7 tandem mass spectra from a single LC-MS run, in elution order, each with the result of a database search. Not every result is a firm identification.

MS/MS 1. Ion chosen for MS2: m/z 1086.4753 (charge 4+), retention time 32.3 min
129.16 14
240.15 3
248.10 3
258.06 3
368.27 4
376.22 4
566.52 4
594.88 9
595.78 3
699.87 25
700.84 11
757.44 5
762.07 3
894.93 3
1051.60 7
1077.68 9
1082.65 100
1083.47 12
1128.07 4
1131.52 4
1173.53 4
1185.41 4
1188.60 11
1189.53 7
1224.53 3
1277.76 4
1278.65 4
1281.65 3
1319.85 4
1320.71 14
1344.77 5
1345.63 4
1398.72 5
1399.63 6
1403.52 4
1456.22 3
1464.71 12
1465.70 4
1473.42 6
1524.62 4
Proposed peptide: QEKPVNGEDKGDSGVDTQNSEGNADEEDPLGPNCYYDKTK (prob. 0.90)
Source protein: Protein LSM14 homolog A (LSM14A, Q8ND56)
Ions assigned: 129.16 = y1-H2O, 240.15 = b2-H2O, 248.10 = y2, 258.06 = b2, 368.27 = b3-H2O, 376.22 = y3, 566.52 = y9^2+, 594.88 = y10^2+, 699.87 = y12^2+, 757.44 = y13^2+, 1131.52 = y9, 1188.60 = y10, 1189.53 = y10 M+1, 1277.76 = b25-H2O^2+, 1344.77 = y24^2+, 1398.72 = y12, 1473.42 = b28^2+

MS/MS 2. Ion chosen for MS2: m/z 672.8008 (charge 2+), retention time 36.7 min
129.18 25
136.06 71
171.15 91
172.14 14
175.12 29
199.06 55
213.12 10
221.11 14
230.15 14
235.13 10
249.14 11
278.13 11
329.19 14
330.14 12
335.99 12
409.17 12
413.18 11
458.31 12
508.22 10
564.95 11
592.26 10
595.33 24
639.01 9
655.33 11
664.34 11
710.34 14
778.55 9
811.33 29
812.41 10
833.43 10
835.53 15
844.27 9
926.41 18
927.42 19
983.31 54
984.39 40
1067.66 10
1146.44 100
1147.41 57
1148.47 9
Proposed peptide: VVYGDTDSVMCR (prob. 0.90)
Source protein: DNA polymerase delta catalytic subunit (POLD1, P28340)
Ions assigned: 136.06 = imm Y, 171.15 = a2, 175.12 = y1, 199.06 = b2, 278.13 = y2, 409.17 = y3, 508.22 = y4, 595.33 = y5, 710.34 = y6, 811.33 = y7, 812.41 = y7 M+1, 926.41 = y8, 983.31 = y9, 984.39 = y9 M+1, 1146.44 = y10, 1147.41 = y10 M+1

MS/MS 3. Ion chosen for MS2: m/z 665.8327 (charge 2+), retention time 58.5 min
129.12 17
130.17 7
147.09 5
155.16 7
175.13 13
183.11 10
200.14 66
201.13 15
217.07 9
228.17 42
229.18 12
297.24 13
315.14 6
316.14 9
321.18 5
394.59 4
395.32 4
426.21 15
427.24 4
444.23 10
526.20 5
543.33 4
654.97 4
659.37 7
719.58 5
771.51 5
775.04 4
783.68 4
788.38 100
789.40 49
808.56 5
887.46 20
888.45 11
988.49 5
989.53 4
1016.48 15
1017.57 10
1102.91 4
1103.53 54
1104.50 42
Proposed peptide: NLSEVPQCVWR (prob. 0.90)
Source protein: Leucine-rich repeat-containing protein 40 (LRRC40, Q9H9A6)
Ions assigned: 175.13 = y1, 200.14 = a2, 228.17 = b2, 297.24 = b3-H2O, 315.14 = b3, 426.21 = b4-H2O, 444.23 = b4, 526.20 = b5-NH3, 543.33 = b5, 771.51 = y6-NH3, 788.38 = y6, 789.40 = y6 M+1, 887.46 = y7, 888.45 = y7 M+1, 1016.48 = y8, 1017.57 = y8 M+1, 1103.53 = y9, 1104.50 = y9 M+1

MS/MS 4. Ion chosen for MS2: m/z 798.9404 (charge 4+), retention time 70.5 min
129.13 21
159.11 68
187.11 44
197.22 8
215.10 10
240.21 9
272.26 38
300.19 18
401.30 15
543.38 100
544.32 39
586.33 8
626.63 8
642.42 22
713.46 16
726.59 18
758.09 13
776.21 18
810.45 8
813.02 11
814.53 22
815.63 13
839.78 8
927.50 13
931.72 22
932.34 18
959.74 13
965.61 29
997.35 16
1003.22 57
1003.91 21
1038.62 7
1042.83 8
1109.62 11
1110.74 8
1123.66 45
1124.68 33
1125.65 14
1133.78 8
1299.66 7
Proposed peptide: SVLTPLRGDVASCNTQVAEKPVLTAVPGITR (prob. 0.90)
Source protein: Zinc finger CCCH domain-containing protein 11A (ZC3H11A, O75152)
Ions assigned: 159.11 = a2, 187.11 = b2, 272.26 = a3, 300.19 = b3, 401.30 = b4, 543.38 = y5, 544.32 = y5 M+1, 642.42 = y6, 713.46 = y7, 726.59 = y14^2+, 758.09 = b15^2+, 776.21 = y15^2+, 813.02 = b16-H2O^2+, 814.53 = y8, 815.63 = y8 M+1, 839.78 = y16^2+, 927.50 = y9, 931.72 = y27^3+, 965.61 = y28^3+, 1003.22 = y29^3+, 1038.62 = b10, 1042.83 = y20^2+, 1109.62 = b11, 1110.74 = b11 M+1, 1123.66 = y11, 1124.68 = y11 M+1, 1133.78 = b22^2+, 1299.66 = b13

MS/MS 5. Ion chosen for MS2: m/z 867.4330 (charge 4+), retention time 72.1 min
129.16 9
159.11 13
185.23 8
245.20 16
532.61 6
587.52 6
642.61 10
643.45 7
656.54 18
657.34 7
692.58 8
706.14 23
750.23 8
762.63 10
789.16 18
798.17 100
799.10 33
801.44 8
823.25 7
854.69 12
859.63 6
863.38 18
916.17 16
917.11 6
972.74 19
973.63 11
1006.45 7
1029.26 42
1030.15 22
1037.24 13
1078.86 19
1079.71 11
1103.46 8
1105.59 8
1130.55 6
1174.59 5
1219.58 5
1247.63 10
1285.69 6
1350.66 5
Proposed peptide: KGEREEMQDAHVILNDITEECRPPSSLITR (prob. 0.60); else something else (prob. 0.40)
Ions assigned: 656.54 = b11^2+, 706.14 = b12^2+, 762.63 = b13^2+, 789.16 = y21^3+, 801.44 = y14^2+, 916.17 = y16^2+, 972.74 = y17^2+, 1029.26 = y18^2+, 1078.86 = y19^2+, 1103.46 = b9, 1174.59 = b10

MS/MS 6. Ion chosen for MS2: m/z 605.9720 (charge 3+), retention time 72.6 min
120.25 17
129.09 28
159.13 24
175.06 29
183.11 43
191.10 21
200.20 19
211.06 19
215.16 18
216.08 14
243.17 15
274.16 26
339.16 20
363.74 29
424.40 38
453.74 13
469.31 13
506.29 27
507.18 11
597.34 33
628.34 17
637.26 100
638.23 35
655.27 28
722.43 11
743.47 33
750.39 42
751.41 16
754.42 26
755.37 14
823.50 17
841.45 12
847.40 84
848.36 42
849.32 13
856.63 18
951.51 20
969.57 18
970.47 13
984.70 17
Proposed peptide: AFIHWVSQPLMCEVR (prob. 0.90)
Source protein: Glutamine--tRNA ligase (QARS1, P47897)
Ions assigned: 159.13 = imm W, 175.06 = y1, 191.10 = a2, 274.16 = y2, 424.40 = y7^2+, 469.31 = b4, 506.29 = y4, 507.18 = y4 M+1, 637.26 = y5, 638.23 = y5 M+1, 655.27 = b5, 750.39 = y6, 751.41 = y6 M+1, 754.42 = b6, 755.37 = b6 M+1, 841.45 = b7, 847.40 = y7, 848.36 = y7 M+1, 951.51 = b8-H2O, 969.57 = b8, 970.47 = b8 M+1

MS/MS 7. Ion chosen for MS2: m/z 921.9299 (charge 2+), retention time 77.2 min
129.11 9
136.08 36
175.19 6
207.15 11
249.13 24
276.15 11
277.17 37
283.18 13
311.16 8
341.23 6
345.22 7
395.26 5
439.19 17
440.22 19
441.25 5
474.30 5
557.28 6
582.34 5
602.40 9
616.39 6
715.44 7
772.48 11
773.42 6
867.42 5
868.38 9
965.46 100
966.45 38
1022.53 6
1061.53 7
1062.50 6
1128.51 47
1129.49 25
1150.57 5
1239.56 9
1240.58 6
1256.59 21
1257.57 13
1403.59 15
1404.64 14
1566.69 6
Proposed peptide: LYYFQYPCYQEGLR (prob. 0.90)
Source protein: DNA dC->dU-editing enzyme APOBEC-3C (APOBEC3C, Q9NRW3)
Ions assigned: 136.08 = imm Y, 175.19 = y1, 249.13 = a2, 277.17 = b2, 345.22 = y3, 440.22 = b3, 441.25 = b3 M+1, 474.30 = y4, 602.40 = y5, 715.44 = b5, 868.38 = y7, 965.46 = y8, 966.45 = y8 M+1, 1061.53 = b8-NH3, 1062.50 = b8-NH3 M+1, 1128.51 = y9, 1129.49 = y9 M+1, 1239.56 = y10-NH3, 1240.58 = y10-NH3 M+1, 1256.59 = y10, 1257.57 = y10 M+1, 1403.59 = y11, 1404.64 = y11 M+1, 1566.69 = y12

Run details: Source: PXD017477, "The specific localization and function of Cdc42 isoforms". The specimen is from Homo sapiens. Recorded for this sample: strain: HEK; material: cell lysate; extract: GFP-Trap immunoprecipitation, on-bead trypsin/LysC digest; time: 2 days after transfection. Protease used: trypsin. The fragmentation method was HCD, and the measurements were made on Orbitrap Fusion. Fragment masses are of low resolution, good to about 0.5 m/z.